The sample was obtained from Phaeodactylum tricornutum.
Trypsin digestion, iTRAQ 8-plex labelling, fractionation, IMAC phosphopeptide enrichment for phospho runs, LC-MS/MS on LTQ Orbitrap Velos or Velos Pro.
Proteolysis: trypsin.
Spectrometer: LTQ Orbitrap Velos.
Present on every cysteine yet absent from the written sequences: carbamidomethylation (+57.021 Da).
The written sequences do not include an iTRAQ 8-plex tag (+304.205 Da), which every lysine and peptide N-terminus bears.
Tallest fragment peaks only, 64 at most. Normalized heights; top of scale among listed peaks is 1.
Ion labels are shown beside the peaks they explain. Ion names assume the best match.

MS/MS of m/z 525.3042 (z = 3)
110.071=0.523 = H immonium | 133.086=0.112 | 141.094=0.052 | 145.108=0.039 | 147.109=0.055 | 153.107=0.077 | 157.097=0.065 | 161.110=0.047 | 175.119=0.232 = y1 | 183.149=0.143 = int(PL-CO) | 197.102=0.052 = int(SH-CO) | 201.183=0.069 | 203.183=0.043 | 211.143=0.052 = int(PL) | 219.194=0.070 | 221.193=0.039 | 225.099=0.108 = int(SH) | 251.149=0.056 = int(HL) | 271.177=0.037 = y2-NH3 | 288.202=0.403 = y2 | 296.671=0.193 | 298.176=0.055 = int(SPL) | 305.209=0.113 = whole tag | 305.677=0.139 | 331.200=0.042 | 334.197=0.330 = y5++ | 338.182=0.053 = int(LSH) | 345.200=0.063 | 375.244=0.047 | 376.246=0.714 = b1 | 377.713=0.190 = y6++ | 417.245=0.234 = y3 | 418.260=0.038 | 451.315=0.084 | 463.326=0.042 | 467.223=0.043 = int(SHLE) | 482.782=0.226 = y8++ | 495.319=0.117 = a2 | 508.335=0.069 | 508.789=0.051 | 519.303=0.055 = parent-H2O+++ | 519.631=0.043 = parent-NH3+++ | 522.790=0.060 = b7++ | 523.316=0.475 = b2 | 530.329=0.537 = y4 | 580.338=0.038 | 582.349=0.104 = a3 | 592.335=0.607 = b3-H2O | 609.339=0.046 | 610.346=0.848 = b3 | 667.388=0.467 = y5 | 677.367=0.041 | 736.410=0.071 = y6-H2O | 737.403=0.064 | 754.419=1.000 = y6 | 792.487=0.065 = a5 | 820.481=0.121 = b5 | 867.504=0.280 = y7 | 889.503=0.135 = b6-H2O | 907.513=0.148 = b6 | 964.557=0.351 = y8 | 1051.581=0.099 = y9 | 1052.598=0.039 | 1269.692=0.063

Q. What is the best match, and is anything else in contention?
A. AFSPLSHLEIR
Confidence in the match: almost certain

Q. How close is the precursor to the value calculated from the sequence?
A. The error is -1.5 ppm relative to the theoretical m/z of 525.3050.

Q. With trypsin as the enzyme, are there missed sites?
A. The peptide contains none.